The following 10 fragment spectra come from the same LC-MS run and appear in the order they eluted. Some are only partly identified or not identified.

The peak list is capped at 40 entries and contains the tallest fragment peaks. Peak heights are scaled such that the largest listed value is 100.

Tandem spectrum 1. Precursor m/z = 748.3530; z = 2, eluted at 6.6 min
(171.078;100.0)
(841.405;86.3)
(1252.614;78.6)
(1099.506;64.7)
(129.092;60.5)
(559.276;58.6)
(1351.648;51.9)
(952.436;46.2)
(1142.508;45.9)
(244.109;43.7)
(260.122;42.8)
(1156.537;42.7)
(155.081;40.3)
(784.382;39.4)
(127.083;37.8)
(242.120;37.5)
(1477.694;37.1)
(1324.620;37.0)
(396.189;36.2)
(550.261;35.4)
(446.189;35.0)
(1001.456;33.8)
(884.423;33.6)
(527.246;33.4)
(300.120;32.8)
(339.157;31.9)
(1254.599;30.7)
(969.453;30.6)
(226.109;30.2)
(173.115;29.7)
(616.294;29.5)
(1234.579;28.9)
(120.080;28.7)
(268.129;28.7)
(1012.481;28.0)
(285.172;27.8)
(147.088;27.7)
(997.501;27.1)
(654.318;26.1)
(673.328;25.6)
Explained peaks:
int(P[+15.9949]GE): 300.120
b6: 527.246
y5: 559.276
y6: 616.294
y8: 784.382
y9: 841.405
y10-NH3: 952.436
y10: 969.453
y13: 1252.614
ID: AGDP[+15.9949]GLQGPAGP[+15.9949]P[+15.9949]GEK
Confidence: about even, 40%
Observed mass: 1494.691 Da

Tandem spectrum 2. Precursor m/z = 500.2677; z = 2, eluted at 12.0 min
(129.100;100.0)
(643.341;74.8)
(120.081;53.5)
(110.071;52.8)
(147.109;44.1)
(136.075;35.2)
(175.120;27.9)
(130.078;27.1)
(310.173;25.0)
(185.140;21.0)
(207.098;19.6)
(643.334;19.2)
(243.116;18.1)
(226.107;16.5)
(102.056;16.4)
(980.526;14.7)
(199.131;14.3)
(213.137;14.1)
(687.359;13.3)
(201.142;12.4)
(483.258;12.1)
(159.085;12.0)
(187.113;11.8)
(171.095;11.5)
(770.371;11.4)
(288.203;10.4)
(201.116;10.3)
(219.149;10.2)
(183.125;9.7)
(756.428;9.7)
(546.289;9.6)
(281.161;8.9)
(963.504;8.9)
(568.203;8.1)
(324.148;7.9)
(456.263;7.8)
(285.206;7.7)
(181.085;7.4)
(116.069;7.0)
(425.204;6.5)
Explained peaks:
Imm-E: 102.056
y1: 175.120
y2: 288.203
y4: 546.289
y5: 643.341
y6: 756.428
ID: QNIPEELR at M+1
Confidence: almost certain, 99%
Bonds covered: 5 of 7
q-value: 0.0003
Observed mass: 998.521 Da (M+1 peak)
Stretches of unproven order: Q1-N2

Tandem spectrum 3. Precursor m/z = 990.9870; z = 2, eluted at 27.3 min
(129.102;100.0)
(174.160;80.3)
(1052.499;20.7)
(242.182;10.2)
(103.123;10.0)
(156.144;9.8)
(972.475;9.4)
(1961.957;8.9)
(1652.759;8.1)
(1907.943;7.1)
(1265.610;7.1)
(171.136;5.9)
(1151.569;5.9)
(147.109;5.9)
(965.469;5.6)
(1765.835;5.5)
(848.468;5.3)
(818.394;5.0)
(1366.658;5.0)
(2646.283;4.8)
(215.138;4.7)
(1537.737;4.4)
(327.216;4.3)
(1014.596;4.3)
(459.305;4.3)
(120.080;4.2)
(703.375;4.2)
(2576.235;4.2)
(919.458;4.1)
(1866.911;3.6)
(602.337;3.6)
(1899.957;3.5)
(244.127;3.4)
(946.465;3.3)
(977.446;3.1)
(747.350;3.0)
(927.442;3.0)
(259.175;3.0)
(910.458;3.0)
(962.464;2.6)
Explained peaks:
Imm-F: 120.080
b2: 215.138
y4: 459.305
y6: 703.375
y7: 818.394
b9-H2O: 910.458
y8: 965.469
y9: 1052.499
y10: 1151.569
y11: 1265.610
y12: 1366.658
y14: 1537.737
y15: 1652.759
y16: 1765.835
y17: 1866.911
ID: ITIDGNTNVSFDEDVGKR at M+1
Confidence: almost certain, 99%
Bonds covered: 12 of 17
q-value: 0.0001
Observed mass: 1979.959 Da (M+1 peak)
Stretches of unproven order: G5-N6, E13-D14, V15-R18

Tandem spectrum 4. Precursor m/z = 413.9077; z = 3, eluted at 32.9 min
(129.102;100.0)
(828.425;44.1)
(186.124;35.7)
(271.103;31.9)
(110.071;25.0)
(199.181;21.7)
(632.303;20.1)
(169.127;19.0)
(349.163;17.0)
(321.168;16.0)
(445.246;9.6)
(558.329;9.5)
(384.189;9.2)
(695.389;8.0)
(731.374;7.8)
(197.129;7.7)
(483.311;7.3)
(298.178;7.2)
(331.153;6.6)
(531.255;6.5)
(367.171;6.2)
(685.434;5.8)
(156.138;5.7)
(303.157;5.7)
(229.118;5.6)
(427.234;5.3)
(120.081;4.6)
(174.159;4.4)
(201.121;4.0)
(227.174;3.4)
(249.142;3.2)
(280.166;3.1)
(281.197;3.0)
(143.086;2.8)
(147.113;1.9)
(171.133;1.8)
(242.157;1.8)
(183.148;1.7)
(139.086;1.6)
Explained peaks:
Imm-H: 110.071
Imm-F: 120.081
a2: 199.181
b2: 227.174
y2: 271.103
int(PVT-H2O): 280.166
int(PVT): 298.178
y3: 384.189
int(PVTF): 445.246
y4: 531.255
int(PVTFL): 558.329
y5: 632.303
int(PVTFLH): 695.389
y6: 731.374
y7: 828.425
ID: LLGKPVTFLHD
Confidence: almost certain, 99%
Bonds covered: 7 of 10
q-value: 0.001
Observed mass: 1238.701 Da
Specificity: one end was not made by the enzyme
Stretches of unproven order: G3-K4, H10-D11

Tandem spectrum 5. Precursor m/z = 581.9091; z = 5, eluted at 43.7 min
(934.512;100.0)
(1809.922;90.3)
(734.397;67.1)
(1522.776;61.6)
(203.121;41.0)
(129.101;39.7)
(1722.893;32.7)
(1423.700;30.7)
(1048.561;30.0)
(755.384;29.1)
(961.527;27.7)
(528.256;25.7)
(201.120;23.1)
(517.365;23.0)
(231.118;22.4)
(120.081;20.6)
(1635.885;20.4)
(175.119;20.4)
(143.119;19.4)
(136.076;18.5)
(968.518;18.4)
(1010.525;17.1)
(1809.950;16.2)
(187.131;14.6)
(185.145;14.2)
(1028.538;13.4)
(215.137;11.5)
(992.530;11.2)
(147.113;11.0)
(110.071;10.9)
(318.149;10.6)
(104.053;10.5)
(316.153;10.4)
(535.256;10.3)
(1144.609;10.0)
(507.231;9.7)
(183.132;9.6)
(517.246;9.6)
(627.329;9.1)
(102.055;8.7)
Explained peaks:
Imm-E: 102.055
Imm-H: 110.071
Imm-Y: 136.076
y1: 175.119
b4: 528.256
b5: 627.329
b7: 755.384
y19-NH3^2: 1010.525
y12: 1423.700
y13: 1522.776
y15: 1722.893
y16: 1809.922
ID: HYNIVAGLGGISSIVTNRPEHVSVNDR at M+1
Confidence: highly likely, 90%
Bonds covered: 8 of 26
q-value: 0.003
Observed mass: 2904.509 Da (M+1 peak)
Stretches of unproven order: H1-I4, A6-G7, L8-I11, S13-I14, T16-D26

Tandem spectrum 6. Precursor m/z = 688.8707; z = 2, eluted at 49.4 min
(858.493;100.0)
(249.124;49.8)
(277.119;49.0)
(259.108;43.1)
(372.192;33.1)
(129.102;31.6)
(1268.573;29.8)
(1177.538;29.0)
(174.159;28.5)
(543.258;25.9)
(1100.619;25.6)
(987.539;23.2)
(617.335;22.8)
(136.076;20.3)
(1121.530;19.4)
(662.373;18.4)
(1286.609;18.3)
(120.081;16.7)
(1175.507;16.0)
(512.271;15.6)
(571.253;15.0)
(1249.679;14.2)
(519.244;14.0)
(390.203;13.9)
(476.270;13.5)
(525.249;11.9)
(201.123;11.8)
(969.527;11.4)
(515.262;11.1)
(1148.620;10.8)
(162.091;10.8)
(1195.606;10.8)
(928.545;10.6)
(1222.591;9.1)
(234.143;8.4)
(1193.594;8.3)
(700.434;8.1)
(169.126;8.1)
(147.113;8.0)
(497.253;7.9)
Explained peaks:
y1-H2O: 129.102
Imm-Y: 136.076
y1: 147.113
a1: 162.091
int(SL): 201.123
y2: 234.143
a2: 249.124
b2-H2O: 259.108
b2: 277.119
b3-H2O: 372.192
b3: 390.203
y4: 476.270
int(PVSVE): 512.271
b4: 519.244
y6: 662.373
y8: 858.493
y9-H2O: 969.527
y9: 987.539
y10: 1100.619
ID: [+26.0157]-YSLEPVSVELSK
Confidence: highly likely, 85%
Bonds covered: 7 of 11
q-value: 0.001
Observed mass: 1375.727 Da
Stretches of unproven order: Y1-S2, P5-V6, S7-V8, E9-L10

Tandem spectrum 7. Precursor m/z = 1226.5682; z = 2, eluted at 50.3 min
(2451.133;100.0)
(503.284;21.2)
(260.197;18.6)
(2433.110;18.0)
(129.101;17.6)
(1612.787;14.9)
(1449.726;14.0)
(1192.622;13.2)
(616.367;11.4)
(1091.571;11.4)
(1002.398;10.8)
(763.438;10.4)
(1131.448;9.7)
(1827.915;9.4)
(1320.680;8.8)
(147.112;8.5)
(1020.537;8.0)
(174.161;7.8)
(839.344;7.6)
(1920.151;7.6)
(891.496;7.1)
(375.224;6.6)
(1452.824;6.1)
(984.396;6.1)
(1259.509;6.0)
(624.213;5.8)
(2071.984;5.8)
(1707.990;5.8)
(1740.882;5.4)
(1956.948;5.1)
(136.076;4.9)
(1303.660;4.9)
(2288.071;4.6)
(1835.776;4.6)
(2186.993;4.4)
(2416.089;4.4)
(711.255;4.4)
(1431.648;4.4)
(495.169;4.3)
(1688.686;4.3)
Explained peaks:
y1-H2O: 129.101
Imm-Y: 136.076
y1: 147.112
y2: 260.197
y3: 375.224
b4: 495.169
y5: 503.284
y6: 616.367
b5: 624.213
b6: 711.255
y7: 763.438
b7: 839.344
y8: 891.496
b8-H2O: 984.396
b8: 1002.398
y9: 1020.537
y10: 1091.571
b9: 1131.448
y11: 1192.622
b10: 1259.509
y12-NH3: 1303.660
y12: 1320.680
y13: 1449.726
y14: 1612.787
b14: 1688.686
y15: 1740.882
y16: 1827.915
b15: 1835.776
y17: 1956.948
y18: 2071.984
y19: 2186.993
y20: 2288.071
p: 2451.133
ID: YTDDESKYEQTAEQFLGADIK at M+1
Confidence: almost certain, 99%
Bonds covered: 19 of 20
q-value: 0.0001
Observed mass: 2451.122 Da (M+1 peak)
Stretches of unproven order: G17-A18

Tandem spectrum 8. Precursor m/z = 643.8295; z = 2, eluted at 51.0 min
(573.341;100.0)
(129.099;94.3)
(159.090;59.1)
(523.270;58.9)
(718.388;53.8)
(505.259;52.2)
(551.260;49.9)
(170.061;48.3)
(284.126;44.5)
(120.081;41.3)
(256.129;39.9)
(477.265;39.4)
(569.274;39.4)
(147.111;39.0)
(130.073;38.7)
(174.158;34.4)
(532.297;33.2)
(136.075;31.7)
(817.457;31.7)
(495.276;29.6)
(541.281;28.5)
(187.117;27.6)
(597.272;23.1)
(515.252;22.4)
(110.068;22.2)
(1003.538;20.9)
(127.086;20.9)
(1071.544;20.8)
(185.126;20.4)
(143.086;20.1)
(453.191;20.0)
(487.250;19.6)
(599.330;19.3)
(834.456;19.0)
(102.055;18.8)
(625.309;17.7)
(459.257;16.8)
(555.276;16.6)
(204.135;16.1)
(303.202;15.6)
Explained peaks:
Imm-E: 102.055
a1: 127.086
y1: 147.111
Imm-W: 159.090
y2: 204.135
a2: 256.129
b2: 284.126
y3: 303.202
a4: 541.281
b4-H2O: 551.260
b4: 569.274
y6: 718.388
y7: 817.457
y8: 1003.538
ID: [+26.0157]-QEWVWTQVGK
Confidence: highly likely, 90%
Bonds covered: 6 of 9
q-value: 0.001
Observed mass: 1285.644 Da
Stretches of unproven order: Q1-E2, W5-Q7

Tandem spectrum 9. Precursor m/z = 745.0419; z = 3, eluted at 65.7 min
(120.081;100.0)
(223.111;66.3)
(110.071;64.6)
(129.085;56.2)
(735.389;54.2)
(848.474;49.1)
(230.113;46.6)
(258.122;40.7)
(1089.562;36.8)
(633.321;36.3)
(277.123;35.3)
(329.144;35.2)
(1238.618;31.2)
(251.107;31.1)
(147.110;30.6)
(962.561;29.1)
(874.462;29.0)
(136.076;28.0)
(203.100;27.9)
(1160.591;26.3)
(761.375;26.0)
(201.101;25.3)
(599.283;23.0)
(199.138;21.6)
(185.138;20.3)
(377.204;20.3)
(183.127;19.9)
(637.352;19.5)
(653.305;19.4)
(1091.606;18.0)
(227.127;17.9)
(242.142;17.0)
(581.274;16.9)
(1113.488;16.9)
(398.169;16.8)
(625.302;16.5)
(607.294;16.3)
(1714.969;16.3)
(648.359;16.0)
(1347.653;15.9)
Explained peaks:
a3: 230.113
b4: 329.144
y6: 633.321
y7: 761.375
y8: 874.462
y10: 1089.562
y11: 1160.591
ID: GAEAISALTQMASQLQSAEAQK
Confidence: highly likely, 90%
Bonds covered: 6 of 21
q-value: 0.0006
Observed mass: 2232.104 Da
Specificity: one end was not made by the enzyme
Stretches of unproven order: G1-A4, I5-M11, S13-Q14, S17-K22

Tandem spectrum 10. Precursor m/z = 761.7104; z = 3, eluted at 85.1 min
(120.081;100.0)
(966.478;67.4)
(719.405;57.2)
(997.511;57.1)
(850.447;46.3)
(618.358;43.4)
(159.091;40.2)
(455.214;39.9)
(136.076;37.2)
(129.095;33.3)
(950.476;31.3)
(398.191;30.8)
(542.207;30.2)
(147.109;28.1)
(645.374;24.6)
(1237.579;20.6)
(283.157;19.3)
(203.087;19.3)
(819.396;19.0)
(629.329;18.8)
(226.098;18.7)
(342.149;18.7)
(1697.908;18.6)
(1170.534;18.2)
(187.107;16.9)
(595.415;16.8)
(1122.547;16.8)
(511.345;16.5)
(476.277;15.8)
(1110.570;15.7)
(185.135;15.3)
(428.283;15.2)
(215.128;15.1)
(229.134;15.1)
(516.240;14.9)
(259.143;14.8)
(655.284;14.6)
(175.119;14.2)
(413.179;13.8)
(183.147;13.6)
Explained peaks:
Imm-F: 120.081
Imm-W: 159.091
y1: 175.119
y2-NH3: 259.143
int(IPED): 455.214
b4: 516.240
int(PEDAE): 542.207
y6: 618.358
b5: 629.329
y7: 719.405
y8: 850.447
y9: 997.511
b10: 1170.534
ID: WSELIPEDAEIFMTGLATTR at M+3
Confidence: highly likely, 90%
Bonds covered: 8 of 19
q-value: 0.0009
Observed mass: 2282.109 Da (M+3 peak)
Stretches of unproven order: W1-L4, P6-E10, G15-T19

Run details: The protein sample was treated with trypsin for digestion.